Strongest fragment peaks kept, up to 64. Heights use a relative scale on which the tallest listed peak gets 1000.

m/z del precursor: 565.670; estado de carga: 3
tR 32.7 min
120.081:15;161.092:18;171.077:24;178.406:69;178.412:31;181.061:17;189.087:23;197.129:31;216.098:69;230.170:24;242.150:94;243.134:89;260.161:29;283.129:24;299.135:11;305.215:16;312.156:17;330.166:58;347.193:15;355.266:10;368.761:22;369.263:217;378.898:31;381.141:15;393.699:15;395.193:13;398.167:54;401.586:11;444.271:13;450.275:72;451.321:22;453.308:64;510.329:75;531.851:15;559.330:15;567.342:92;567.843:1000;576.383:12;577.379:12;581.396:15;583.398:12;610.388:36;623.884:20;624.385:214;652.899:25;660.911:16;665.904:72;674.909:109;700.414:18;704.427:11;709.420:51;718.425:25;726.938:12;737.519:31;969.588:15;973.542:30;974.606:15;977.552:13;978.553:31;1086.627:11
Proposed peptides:
- [TMTpro]-K[TMTpro]PANDITSQL - firm
Formula: C62[13C]14H129N15[15N]4O23; Share of listed intensity explained: 73%; Cleavages seen: 7 of 9; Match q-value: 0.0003; Neutral mass: 1693.988 Da
Identified fragments:
- y2, 260.161
- y3, 347.193
- b1, 737.519
- b1^2+, 369.263
- b3^2+, 453.308
- b4^2+, 510.329
- b5^2+, 567.843
- b6^2+, 624.385
- b7^2+, 674.909
- b8^2+, 718.425
- y2-H2O, 242.150
- y2-NH3, 243.134
- y3-NH3, 330.166
- b5-NH3^2+, 559.330
- b7-H2O^2+, 665.904
- b8-H2O^2+, 709.420
- TS-CO internal, 161.092
- TS-H2O internal, 171.077
- TS internal, 189.087
- SQ internal, 216.098
- PAND internal, 398.167
- cleaved tag, 305.215

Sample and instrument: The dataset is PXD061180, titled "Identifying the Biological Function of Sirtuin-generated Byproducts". Sample source (organism): Homo sapiens. Digestion of the proteins employed trypsin. Peptides were fragmented with HCD and the spectra were recorded on Orbitrap Fusion Lumos.